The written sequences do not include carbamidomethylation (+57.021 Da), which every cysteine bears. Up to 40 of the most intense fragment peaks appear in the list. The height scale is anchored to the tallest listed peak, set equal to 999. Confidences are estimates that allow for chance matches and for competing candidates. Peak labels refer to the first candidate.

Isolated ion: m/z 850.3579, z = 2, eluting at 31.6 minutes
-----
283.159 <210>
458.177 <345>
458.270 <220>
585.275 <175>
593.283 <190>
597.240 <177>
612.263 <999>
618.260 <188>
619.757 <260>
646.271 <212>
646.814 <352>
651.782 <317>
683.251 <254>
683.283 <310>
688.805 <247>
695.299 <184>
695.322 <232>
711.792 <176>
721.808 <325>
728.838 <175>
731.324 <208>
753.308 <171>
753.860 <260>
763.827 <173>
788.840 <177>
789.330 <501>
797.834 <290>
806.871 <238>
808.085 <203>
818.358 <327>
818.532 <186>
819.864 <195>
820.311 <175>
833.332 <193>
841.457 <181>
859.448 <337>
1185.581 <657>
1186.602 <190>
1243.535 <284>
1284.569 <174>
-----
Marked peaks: 683.251 (y7+), 820.311 (y8+ +H), 695.299 (y13++), 458.177 (b3+ +M(ox)YF), 683.283 (b11++), 711.792 (b12++ +G), 797.834 (b14++ +TA), 753.308 (b13-H2O++), 788.840 (b14-H2O++), 818.358 (prec-CH4SO++)
Best candidate: M(ox)YFLTAHHCGMGTAS
How sure: 0.99
Other contenders: none close
Formula: C72H106N20O22S3; Theoretical neutral mass: 1698.6953 Da; Precursor error: +3.5 ppm; Explained intensity: 23%; Backbone bonds with an ion: 7 of 14; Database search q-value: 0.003; Source protein: Protease 1 (P15636); Residues: 255-269; Specificity: one end was not made by the enzyme; Order taken from the database: M1-Y2, L4-H7, C9-M11, T13-A14

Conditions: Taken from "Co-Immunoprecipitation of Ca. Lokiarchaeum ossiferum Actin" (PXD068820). The sample was obtained from Candidatus Lokiarchaeum ossiferum. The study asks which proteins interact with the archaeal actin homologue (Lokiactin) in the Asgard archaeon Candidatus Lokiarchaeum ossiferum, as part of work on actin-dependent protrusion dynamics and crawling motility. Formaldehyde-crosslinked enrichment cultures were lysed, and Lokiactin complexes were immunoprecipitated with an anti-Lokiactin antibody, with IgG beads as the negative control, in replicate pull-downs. Experimental condition: material: formaldehyde-crosslinked cell lysate; treatment: IgG beads (control); extract: immunoprecipitation, on-bead digest. The digesting enzyme was trypsin. Source instrument: timsTOF HT.